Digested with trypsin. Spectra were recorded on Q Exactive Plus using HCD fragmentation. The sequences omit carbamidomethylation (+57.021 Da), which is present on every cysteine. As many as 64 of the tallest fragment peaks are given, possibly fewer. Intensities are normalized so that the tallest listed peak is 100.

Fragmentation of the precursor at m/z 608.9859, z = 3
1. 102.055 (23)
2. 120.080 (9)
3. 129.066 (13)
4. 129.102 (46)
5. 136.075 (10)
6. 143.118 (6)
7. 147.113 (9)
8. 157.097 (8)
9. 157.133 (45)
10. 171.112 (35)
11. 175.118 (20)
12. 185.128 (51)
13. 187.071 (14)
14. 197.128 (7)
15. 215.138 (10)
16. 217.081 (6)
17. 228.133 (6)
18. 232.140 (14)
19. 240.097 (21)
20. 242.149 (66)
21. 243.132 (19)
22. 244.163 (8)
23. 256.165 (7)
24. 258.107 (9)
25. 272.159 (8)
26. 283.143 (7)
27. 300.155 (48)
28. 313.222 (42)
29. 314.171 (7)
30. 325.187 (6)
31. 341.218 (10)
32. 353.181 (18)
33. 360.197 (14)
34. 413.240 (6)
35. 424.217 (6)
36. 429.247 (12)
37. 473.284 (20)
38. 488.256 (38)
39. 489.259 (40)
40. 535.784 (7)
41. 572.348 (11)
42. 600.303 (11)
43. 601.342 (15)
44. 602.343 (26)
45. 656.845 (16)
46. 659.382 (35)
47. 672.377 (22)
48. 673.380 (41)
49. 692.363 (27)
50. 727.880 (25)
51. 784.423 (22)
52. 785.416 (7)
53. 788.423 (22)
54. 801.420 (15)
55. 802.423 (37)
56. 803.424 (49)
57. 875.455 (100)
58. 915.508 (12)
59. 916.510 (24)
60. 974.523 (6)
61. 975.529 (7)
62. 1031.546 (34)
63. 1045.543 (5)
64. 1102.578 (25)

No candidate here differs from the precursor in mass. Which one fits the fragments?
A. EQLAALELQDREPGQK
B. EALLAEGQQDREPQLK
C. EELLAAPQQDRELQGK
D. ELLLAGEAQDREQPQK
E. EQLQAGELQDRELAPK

A. The b and y ion matches total 9 for A, 2 for B, 1 for C, 3 for D and 5 for E.

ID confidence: 99%
Annotated peaks: 102.055 [a1+] | 129.102 [y1-H2O+] | 147.113 [y1+] | 240.097 [b2-H2O+] | 258.107 [b2+] | 353.181 [b3-H2O+] | 424.217 [b4-H2O+] | 429.247 [y4+] | 535.784 [y9++] | 600.303 [y10++] | 656.845 [y11++] | 692.363 [y12++] | 727.880 [y13++] | 784.423 [y14++]